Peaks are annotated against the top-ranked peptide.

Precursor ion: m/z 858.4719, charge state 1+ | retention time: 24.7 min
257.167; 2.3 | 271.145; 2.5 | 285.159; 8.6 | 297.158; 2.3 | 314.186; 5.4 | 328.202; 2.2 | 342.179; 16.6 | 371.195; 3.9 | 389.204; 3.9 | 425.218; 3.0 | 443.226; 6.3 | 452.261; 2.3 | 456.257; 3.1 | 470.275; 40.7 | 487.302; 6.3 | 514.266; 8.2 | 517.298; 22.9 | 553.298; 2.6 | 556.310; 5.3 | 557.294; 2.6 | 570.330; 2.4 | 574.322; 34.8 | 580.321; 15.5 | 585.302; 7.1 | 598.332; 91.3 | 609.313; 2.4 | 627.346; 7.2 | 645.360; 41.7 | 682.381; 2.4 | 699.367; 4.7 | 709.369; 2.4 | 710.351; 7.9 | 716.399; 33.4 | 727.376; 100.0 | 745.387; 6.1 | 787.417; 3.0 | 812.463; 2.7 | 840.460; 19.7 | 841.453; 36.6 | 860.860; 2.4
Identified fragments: 389.20 [y3 +QEL], 517.30 [y4 +K], 574.32 [y5 +G], 645.36 [y6 +A], 716.40 [y7 +A], 285.16 [b4], 342.18 [b5 +G], 470.28 [b6 +K], 598.33 [b7 +Q], 727.38 [b8 +E], 371.20 [y3-H2O], 556.31 [y5-H2O], 557.29 [y5-NH3], 627.35 [y6-H2O], 699.37 [y7-NH3], 452.26 [b6-H2O], 580.32 [b7-H2O], 709.37 [b8-H2O], 710.35 [b8-NH3], 257.17 [a4], 314.19 [a5], 570.33 [a7], 840.46 [prec-H2O], 841.45 [prec-NH3], 271.15 [int. AAAG], 328.20 [int. AAGK], 443.23 [int. GKQE]
Call: AAAAGKQEL
How sure: 0.99
Runners-up: n/a
Modifications: none | Monoisotopic mass: 857.4607 Da | Order not shown by the fragments: none

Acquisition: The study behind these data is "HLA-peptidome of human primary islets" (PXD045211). Species sampled: Homo sapiens. No protease step here; the peptides were measured undigested. The instrument was timsTOF SCP.